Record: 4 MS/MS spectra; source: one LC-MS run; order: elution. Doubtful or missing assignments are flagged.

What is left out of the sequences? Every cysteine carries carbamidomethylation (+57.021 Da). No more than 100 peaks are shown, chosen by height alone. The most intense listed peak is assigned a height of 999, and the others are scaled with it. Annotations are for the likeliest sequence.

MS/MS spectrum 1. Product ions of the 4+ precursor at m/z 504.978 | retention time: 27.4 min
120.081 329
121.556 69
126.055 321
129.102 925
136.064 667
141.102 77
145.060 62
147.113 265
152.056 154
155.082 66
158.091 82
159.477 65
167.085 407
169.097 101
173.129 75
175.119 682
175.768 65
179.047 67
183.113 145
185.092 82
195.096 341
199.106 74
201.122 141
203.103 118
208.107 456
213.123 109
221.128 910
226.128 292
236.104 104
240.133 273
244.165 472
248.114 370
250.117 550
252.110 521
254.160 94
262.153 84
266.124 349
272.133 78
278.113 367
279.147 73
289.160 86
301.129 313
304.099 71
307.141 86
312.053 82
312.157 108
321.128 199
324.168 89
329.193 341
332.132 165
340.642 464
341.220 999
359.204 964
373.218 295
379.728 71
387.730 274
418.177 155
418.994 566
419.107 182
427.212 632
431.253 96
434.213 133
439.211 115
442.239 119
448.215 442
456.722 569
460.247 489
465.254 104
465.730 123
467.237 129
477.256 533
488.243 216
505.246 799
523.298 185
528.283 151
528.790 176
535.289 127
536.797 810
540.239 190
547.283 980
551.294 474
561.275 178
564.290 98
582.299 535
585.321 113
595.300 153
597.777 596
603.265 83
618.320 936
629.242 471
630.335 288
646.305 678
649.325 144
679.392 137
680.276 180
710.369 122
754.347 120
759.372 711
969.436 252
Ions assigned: y1+ +R = 175.119; y2+ +S = 262.153; y3+ +P = 359.204; y4+ +E = 488.243; y6+ +HE = 754.347; y8+ +TN = 969.436; y10++ +PQ = 597.777; y11++ +P = 646.305; b2+ +NH = 252.110; b3+ +S(+79.97) = 419.107; b5+ +PL = 629.242; y1-NH3+ = 158.091; b3-H3PO4+ = 321.128
Sequence: NHS(+79.97)PLPPPQTNHEEPSR
Match probability: 99%

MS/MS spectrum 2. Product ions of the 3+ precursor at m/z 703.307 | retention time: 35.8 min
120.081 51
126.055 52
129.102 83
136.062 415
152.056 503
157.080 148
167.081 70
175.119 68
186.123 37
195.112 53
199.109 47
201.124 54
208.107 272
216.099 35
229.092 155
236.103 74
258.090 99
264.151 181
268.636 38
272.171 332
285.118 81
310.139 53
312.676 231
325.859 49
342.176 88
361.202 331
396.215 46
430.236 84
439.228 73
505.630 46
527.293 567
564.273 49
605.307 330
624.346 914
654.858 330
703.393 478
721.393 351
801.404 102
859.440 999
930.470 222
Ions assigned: y1+ +R = 175.119; y4+ +PAS = 430.236; y5+ +P = 527.293; y5++ = 264.151; y6+ +P = 624.346; y6++ = 312.676; y7+ +P = 721.393; y7++ = 361.202; b3+ +AGS = 216.099; y9-H3PO4++ = 439.228; b4-H2O+ = 285.118
Sequence: AGSSPCLGSSSAASS(+79.97)PPPPASR
Match probability: 55%
Also possible: AGSSPCLGSSSAAS(+79.97)SPPPPASR 20%; AGSS(+79.97)PCLGSSSAASSPPPPASR 5%
These differ only in where the modification sits.

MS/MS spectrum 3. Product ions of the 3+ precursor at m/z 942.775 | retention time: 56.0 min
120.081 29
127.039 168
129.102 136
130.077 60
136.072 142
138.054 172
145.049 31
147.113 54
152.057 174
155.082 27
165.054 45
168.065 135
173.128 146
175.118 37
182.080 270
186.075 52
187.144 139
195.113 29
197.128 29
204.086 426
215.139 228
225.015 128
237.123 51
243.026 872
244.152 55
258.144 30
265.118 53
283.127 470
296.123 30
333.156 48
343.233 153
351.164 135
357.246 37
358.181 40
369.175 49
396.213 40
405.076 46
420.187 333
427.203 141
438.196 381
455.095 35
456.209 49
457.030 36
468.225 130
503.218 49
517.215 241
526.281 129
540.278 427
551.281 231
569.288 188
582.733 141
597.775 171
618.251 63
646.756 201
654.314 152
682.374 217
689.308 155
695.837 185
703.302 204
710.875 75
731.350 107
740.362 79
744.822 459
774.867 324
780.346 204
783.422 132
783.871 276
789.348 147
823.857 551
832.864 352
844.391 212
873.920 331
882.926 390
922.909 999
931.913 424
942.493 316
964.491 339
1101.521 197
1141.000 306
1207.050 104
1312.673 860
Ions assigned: y1+ +Y = 182.080; y2+ +T = 283.127; y3+ +I = 396.213; y9+ = 964.491; b3+ +RSN = 358.181; b9++ = 517.215; b10++ +M = 582.733; b11++ +A = 618.251; b12++ +G = 646.756; b13++ +L = 703.302; b15++ +TA = 789.348; b16++ +S = 832.864; b18++ +PT = 931.913; y2-H2O+ = 265.118; b4-H3PO4+ = 427.203; b9-H3PO4++ = 468.225; b12-H3PO4++ = 597.775; b13-H3PO4++ = 654.314; b14-H2O++ = 744.822; b15-H3PO4++ = 740.362; b15-H2O++ = 780.346; b16-H3PO4++ = 783.871; b16-H2O++ = 823.857; b18-H3PO4++ = 882.926; b18-H2O++ = 922.909; b24-H2O++ = 1207.050; internal-LT-CO = 187.144; internal-PP = 195.113; internal-LT-H2O = 197.128; internal-LT = 215.139; internal-PPSS = 369.175; internal-PPSSS = 456.209; internal-PPSSSI = 569.288
Sequence: RSNS(+79.97)SGNLHMAGLTASPTPPSSSIITY
Match probability: 70%
Also possible: RSNSS(+79.97)GNLHMAGLTASPTPPSSSIITY 25%; RS(+79.97)NSSGNLHMAGLTASPTPPSSSIITY 5%
These differ only in where the modification sits.

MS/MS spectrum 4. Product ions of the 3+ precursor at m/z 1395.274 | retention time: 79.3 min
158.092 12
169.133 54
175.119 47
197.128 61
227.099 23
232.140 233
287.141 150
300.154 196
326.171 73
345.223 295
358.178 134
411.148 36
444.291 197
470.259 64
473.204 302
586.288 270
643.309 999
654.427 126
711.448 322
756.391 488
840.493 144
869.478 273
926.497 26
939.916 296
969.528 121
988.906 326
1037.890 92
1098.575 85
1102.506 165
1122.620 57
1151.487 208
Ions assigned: y1+ +R = 175.119; y2+ +G = 232.140; y3+ +L = 345.223; y4+ +V = 444.291; y6+ +PI = 654.427; y7+ +G = 711.448; y8+ +E = 840.493; y9+ +E = 969.528; y10+ +E = 1098.575; y18++ = 1037.890; b2+ +(+42.01)-ML = 287.141; b3+ +A = 358.178; b4+ +D = 473.204; b5+ +L = 586.288; b6+ +G = 643.309; b7+ +L = 756.391; b8+ +I = 869.478; b9+ +G = 926.497; y1-NH3+ = 158.092; y18-H3PO4++ = 988.906; y21-H3PO4++ = 1151.487; b11-H2O+ = 1122.620; internal-VP-CO = 169.133; internal-VP = 197.128; internal-EP = 227.099; internal-LAD = 300.154; internal-EVP = 326.171
Sequence: (+42.01)-MLADLGLIGTIGEDDEVPVEPES(+79.97)DS(+79.97)GDEEEEGPIVLGR
Match probability: 99%

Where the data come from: Source species: Homo sapiens. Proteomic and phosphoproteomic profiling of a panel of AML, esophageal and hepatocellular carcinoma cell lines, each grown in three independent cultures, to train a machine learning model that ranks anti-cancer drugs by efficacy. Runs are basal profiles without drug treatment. Experimental condition: material: cancer cell line. Protease: trypsin. The measurements were made on Q Exactive Plus.